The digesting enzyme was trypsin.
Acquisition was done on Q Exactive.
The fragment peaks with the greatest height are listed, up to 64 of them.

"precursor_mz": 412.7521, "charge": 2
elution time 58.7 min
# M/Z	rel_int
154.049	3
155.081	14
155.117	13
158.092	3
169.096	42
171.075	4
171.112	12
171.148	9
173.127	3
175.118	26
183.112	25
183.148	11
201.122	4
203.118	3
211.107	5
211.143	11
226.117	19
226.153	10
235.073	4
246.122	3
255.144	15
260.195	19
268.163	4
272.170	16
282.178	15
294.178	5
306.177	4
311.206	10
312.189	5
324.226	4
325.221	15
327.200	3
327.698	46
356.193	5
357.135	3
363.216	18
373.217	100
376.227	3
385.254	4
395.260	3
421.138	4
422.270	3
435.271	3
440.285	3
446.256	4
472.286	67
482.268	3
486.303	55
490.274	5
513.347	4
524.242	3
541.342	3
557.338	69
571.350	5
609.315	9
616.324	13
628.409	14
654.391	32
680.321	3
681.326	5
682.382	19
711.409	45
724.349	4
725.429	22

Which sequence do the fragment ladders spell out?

Since the precursor at m/z 412.7521 has charge 2+, its neutral mass is 823.490 Da.

y series read C-terminus first; origin at water plus a proton (19.018):
y1 175.118: +156.100 = R
y3 373.217: +198.099 = maybe P + T; order not shown
y4 486.303: +113.086 = L/I
y5 557.338: +71.035 = A
y6 654.391: +97.053 = P
y7 711.409: +57.018 = G
Remainder from the last y ion to MH+: 113.09 = L/I

b series, read from the N-terminus, starting from a proton (1.007):
b2 171.112: +170.105 = maybe A + V, or G + L/I; order not shown
b3 268.163: +97.051 = P

So far the sequence reads LGPAL<198.099>R, with masses in place of the unread parts. Any L could be I.

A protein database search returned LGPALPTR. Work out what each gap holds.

PT weighs 198.100, for the gap of 198.099.
Whole peptide: calculated 823.492 Da, measured 823.490.

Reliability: 98%
Identified fragments: 175.118 = y(1) | 373.217 = y(3) | 486.303 = y(4) | 557.338 = y(5) | 654.391 = y(6) | 327.698 = y(6) 2+ | 711.409 = y(7) | 171.112 = b(2) | 268.163 = b(3) | 158.092 = y(1)-NH3 | 356.193 = y(3)-NH3 | 155.081 = int(GP) | 169.096 = int(PA) | 183.148 = int(LP-CO) | 211.143 = int(LP) | 226.117 = int(GPA) | 282.178 = int(PAL) | 294.178 = int(LPT-H2O) | 312.189 = int(LPT)